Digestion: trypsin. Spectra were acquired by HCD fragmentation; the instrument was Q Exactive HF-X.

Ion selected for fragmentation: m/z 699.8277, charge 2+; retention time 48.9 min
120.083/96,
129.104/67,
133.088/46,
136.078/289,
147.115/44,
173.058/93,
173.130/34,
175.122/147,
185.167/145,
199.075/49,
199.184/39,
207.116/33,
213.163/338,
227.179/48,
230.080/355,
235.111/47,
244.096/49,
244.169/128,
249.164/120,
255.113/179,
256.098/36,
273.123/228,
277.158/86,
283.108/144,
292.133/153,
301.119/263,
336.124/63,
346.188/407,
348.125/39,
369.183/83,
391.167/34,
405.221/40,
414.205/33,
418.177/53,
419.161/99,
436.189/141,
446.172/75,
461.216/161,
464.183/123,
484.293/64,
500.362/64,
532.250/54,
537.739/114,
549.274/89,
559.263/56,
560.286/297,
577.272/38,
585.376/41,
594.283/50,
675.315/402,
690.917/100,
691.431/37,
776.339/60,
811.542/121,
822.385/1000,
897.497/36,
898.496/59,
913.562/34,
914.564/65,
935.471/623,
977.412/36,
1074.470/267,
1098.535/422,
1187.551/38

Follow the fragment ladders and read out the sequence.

Precursor m/z 699.8277, charge 2+, neutral mass 1397.641 Da.

y series read C-terminus first; origin at water plus a proton (19.018):
y1 175.122: +156.104 = R
y3 346.188: +171.066 = a gap that may be G + N (this step gives no order)
y4 461.216: +115.028 = D
y5 560.286: +99.070 = V
y6 675.315: +115.029 = D
y7 822.385: +147.070 = F
y8 935.471: +113.086 = L/I
y9 1098.535: +163.064 = Y
From the end of the y ladder to the whole peptide (MH+): 300.11 = a gap that may be H + Y, or N + W (this step gives no order)

b series, read from the N-terminus, starting from a proton (1.007):
b2 173.058: +172.051 = a gap that may be D + G (this step gives no order)
b3 230.080: +57.022 = G
b4 301.119: +71.039 = A
b5 464.183: +163.064 = Y
b6 577.272: +113.089 = L/I

These steps get as far as {172.051}GAYLFDVD{171.066}R, leaving the gaps open. Read L as L or I.

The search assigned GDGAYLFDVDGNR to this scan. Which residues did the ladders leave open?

GD accounts for the 172.051 gap (calc. 172.048).
GN accounts for the 171.066 gap (calc. 171.064).
Its calculated mass is 1397.621 Da, and the precursor gives 1397.641.

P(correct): 0.99
Ions assigned: y1 175.122; y3 346.188; y4 461.216; y5 560.286; y6 675.315; y7 822.385; y8 935.471; y9 1098.535; b2 173.058; b3 230.080; b4 301.119; b5 464.183; b6 577.272; b4-H2O 283.108; b5-H2O 446.172; b6-H2O 559.263; a4 273.123; a5 436.189; a6 549.274; int(AY-CO) 207.116; int(AY) 235.111; int(DGA) 244.096; int(YL-CO) 249.164; int(YL) 277.158; int(GAY) 292.133; int(GAYL) 405.221; Imm-F 120.083; Imm-Y 136.078